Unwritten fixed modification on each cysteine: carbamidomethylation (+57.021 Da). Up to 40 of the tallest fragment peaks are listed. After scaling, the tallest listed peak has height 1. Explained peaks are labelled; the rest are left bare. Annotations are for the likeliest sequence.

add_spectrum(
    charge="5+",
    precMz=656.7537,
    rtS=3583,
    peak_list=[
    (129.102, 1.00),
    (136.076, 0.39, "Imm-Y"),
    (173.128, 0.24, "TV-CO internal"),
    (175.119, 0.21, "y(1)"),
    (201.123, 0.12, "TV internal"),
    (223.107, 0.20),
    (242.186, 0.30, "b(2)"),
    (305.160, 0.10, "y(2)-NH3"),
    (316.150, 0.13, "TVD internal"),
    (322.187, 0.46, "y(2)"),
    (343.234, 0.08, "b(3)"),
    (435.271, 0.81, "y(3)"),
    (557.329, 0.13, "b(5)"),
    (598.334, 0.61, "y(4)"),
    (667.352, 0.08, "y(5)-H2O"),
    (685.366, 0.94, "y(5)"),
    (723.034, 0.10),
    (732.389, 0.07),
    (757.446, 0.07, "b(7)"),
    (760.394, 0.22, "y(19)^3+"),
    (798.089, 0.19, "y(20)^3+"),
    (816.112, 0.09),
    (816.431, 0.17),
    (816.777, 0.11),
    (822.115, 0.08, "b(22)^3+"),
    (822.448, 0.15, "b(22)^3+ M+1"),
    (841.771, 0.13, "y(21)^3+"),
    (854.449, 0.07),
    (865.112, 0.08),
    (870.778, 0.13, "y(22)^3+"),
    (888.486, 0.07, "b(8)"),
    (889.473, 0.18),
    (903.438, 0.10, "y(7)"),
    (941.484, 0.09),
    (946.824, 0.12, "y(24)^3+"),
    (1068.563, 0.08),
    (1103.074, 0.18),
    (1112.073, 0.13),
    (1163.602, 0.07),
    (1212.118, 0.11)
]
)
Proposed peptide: IKTVDISMILSEAIRRIHNGESMSYLFR - 99%
PTMs: none; Formula: C144H239N41O42S2; Calculated monoisotopic mass: 3278.7268 Da; Intensity explained: 68%; Bonds covered: 15 of 27; From protein: Phosphoribosyl pyrophosphate synthase-associated protein 2 (PRPSAP2, O60256); Location: 336-363; Species: Homo sapiens; Order not shown by the fragments: I1-K2, L10-E21

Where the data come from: Origin (species): Homo sapiens. The protease here was trypsin. Precursor fragmentation: HCD.